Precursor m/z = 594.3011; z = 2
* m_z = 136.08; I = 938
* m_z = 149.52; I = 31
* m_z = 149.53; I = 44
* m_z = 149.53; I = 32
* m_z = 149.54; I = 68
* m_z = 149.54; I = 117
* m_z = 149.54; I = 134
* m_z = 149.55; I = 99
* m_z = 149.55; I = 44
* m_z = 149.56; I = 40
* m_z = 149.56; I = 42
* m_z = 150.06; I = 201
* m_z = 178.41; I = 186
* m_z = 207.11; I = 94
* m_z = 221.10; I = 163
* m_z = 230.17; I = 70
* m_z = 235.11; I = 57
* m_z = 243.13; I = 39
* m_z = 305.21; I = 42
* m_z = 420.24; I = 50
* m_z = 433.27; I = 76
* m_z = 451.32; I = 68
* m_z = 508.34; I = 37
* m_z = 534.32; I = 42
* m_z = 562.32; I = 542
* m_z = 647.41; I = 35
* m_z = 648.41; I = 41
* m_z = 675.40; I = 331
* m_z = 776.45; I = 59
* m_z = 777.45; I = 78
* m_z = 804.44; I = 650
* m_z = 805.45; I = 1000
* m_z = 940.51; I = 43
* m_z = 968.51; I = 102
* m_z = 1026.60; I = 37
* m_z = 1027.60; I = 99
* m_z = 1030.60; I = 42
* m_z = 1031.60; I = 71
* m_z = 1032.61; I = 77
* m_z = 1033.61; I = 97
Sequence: (tmtpro)-GAEIEYAM
Estimated probability: 99%
Modifications: a TMTpro tag on the N-terminus
Error: +1.0 ppm
Matched intensity: 54%
From protein: Myeloid-derived growth factor (MYDGF, Q969H8)
Protein positions: 114-121
Taxon: Homo sapiens
Order taken from the database: G1-A2
Matched peaks:
ion	m/z
immonium Y	136.08
y1	150.06
internal YA-CO	207.11
y2	221.10
internal YA	235.11
internal EI	243.13
whole tag	305.21
b2	433.27
a3	534.32
b3	562.32
a4	647.41
b4	675.40
a5	776.45
b5	804.44

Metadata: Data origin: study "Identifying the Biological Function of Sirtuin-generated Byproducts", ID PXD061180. In terms of species, the sample is from Homo sapiens. The sample: strain: HCT116; material: cell lysate; extract: soluble fraction after 48-58 °C heat gradient; multiplexed treatments: water control, O-acetyl-ADP-ribose, ADP-ribose, nicotinamide, NAD, AMP (1 mM each). Protease for the digest: trypsin. Setup: Orbitrap Fusion Lumos, HCD.